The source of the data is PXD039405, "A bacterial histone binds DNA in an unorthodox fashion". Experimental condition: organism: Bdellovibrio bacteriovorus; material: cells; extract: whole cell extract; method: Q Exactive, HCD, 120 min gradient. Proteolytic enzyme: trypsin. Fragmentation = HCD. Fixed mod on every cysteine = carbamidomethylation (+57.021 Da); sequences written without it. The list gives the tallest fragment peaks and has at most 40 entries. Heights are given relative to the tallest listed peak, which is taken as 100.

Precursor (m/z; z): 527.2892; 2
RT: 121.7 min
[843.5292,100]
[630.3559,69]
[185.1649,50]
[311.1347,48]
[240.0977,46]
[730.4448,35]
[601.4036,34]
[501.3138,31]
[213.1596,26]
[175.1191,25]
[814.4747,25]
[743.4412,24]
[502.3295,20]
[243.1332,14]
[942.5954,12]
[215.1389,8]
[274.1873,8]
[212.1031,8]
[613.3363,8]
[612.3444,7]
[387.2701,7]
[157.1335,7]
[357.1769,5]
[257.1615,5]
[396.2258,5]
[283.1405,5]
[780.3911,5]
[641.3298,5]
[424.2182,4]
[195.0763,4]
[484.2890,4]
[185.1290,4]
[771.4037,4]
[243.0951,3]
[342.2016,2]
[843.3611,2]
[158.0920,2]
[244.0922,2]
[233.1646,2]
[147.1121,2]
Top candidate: [Gln->pyro-Glu]-QQALENLVR, probability 99%
Modifications: cyclisation to pyroglutamate on the N-terminus; Elemental formula: C45H76N14O15; Share of listed intensity explained: 66%; Cleavages seen: 7 of 8; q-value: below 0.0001; Measured neutral mass: 1052.564 Da; Stretches of unproven order: Q1-Q2
Interpreted peaks:
157.1335,int. AL-CO
158.0920,y1-NH3
175.1191,y1
185.1290,int. AL
185.1649,int. LV-CO
212.1031,a2
213.1596,int. LV
215.1389,int. LE-CO
240.0977,b2
243.1332,int. LE
244.0922,int. EN
257.1615,y2-NH3
274.1873,y2
283.1405,a3
311.1347,b3
357.1769,int. LEN
387.2701,y3
396.2258,a4
424.2182,b4
484.2890,y4-NH3
501.3138,y4
612.3444,y5-H2O
630.3559,y5
743.4412,y6
780.3911,b7
814.4747,y7